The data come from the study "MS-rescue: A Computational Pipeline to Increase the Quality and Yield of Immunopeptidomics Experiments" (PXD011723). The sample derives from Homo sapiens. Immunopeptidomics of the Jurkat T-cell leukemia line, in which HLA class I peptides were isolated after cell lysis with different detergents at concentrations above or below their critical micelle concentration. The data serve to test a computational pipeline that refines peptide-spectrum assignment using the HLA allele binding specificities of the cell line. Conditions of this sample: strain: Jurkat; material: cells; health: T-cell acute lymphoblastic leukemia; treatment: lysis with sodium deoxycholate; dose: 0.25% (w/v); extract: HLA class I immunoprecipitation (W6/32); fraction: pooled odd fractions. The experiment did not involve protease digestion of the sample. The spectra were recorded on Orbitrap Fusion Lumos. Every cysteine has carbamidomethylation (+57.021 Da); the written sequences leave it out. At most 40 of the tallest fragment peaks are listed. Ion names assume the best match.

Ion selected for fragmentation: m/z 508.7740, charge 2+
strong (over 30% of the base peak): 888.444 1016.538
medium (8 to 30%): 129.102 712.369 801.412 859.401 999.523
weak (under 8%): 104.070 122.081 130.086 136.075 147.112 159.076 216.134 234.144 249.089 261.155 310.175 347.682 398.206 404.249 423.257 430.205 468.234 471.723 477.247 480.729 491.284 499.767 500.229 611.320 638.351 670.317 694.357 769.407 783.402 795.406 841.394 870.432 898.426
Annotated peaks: 147.112 = y1 | 234.144 = y2 | 404.249 = y4 | 491.284 = y5 | 638.351 = y6 | 801.412 = y7 | 888.444 = y8 | 216.134 = b2 | 670.317 = b6 | 783.402 = b7 | 870.432 = b8 | 129.102 = y1-H2O | 130.086 = y1-NH3 | 499.767 = prec-H2O++ | 1016.538 = prec | 136.075 = immonium Y
Suggested sequence: KSYFSGLSK
How sure: 99%
Modified residues: none; Bond coverage: 8 of 8; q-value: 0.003; Protein's organism: Homo sapiens
Probably mixed in: GTM[Oxidation]TGMLYK, charge 2, m/z 509.24; its peaks: 159.076 = b2 | 310.175 = y2 | 423.257 = y3 | 611.320 = y5 | 712.369 = y6 | 859.401 = y7